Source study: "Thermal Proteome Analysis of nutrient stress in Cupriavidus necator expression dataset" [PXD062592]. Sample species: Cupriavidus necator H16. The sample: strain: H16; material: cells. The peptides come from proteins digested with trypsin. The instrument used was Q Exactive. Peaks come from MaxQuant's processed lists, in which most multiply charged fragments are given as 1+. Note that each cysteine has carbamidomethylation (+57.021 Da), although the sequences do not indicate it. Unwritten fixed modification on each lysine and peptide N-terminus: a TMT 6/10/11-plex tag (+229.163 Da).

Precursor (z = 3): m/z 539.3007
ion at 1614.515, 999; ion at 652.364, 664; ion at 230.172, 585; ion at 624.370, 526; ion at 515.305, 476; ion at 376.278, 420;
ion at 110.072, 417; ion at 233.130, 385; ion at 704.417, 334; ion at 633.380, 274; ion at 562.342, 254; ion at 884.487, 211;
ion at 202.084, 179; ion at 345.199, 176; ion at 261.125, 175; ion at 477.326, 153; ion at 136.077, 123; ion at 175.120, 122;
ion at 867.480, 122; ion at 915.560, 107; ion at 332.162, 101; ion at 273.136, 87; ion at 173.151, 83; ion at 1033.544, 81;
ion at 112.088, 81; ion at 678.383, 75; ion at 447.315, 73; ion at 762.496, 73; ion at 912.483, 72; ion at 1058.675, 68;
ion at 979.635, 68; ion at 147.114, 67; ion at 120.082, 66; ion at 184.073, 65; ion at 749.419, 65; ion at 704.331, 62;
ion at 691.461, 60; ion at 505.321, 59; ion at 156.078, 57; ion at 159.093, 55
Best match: DLGHPYAAGEK
How sure: confident
Precursor mass error: +1.9 ppm
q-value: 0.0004
Protein match: Glutamine-dependent NAD(+) synthetase (nadE, Q0KDM4)
Location: 442-452
Observed mass: 1614.880 Da
Order not fixed by the main ion series: L2-G3
Explained peaks: 110.072 (H immonium), 136.077 (Y immonium), 230.172 (tag ion), 233.130 (PY-CO internal), 261.125 (PY internal), 332.162 (PYA internal), 345.199 (b1+), 376.278 (y1+), 505.321 (y2+), 515.305 (b3+), 562.342 (y3+), 624.370 (a4+), 633.380 (y4+), 652.364 (b4+), 704.417 (y5+), 749.419 (b5+), 867.480 (y6+), 884.487 (a6+), 912.483 (b6+)